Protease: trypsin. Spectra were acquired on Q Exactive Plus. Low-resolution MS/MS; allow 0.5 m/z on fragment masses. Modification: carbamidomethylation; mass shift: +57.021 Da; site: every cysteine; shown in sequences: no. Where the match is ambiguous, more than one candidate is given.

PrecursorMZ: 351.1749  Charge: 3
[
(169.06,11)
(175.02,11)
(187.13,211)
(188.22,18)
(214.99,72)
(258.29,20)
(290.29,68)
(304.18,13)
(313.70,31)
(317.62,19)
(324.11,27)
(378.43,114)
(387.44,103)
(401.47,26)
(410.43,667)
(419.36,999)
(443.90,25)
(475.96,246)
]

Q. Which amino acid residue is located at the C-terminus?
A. Arginine, symbol R.

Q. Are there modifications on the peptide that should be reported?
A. Yes. To be listed: oxidation on M5.

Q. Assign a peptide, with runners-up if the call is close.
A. TLEEM[+15.9949]KER
Assignment confidence: 0.99

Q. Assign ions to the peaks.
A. 290.29 is y4++; 419.36 is y6++; 475.96 is y7++; 214.99 is b2; 187.13 is a2